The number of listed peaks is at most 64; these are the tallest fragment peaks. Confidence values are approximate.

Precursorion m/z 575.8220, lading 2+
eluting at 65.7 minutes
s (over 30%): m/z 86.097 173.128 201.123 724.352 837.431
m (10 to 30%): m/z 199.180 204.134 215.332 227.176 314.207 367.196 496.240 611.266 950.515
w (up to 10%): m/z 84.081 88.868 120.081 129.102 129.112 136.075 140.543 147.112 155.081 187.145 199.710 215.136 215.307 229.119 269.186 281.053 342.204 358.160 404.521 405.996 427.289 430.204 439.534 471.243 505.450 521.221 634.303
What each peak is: 147.112 = y1 +K | 204.134 = y2 +G | 367.196 = y3 +Y | 496.240 = y4 +E | 611.266 = y5 +D | 724.352 = y6 +I | 837.431 = y7 +L | 950.515 = y8 +I | 201.123 = b2 +SL | 314.207 = b3 +I | 427.289 = b4 +L | 129.102 = y1-H2O | 173.128 = a2 | 199.180 = internal-LI-CO | 227.176 = internal-LI | 229.119 = internal-ID | 342.204 = internal-LID | 358.160 = internal-IDE | 471.243 = internal-LIDE | 521.221 = internal-IDEY | 84.081 = immonium K-NH3 | 86.097 = immonium L/I | 136.075 = immonium Y
Best match: SLILIDEYGK
How sure: 99%
Not ruled out: nothing close
Mods: none; Theoretical neutral mass: 1149.6281 Da; Mass error: +1.1 ppm; Explained intensity: 88%; Backbone bonds with an ion: 8 of 9; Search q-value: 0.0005; From protein: MutS protein homolog 5 (MSH5, Q12175); Location: 717-726; Species: Saccharomyces cerevisiae

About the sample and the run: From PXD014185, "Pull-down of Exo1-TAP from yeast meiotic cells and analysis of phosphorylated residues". Organism: Saccharomyces cerevisiae. Conditions of this sample: strain: VBD2070; material: meiotic cells; genotype: ndt80 deletion, Exo1-TAP, inducible CDC5; treatment: CDC5 induction; time: 8 h 15 min in meiosis (1 h 15 min after CDC5 induction); medium: sporulation medium; extract: Exo1-TAP pull-down, excised gel band. The digest was prepared with trypsin. The instrument was Q Exactive HF-X, and the fragmentation method was HCD.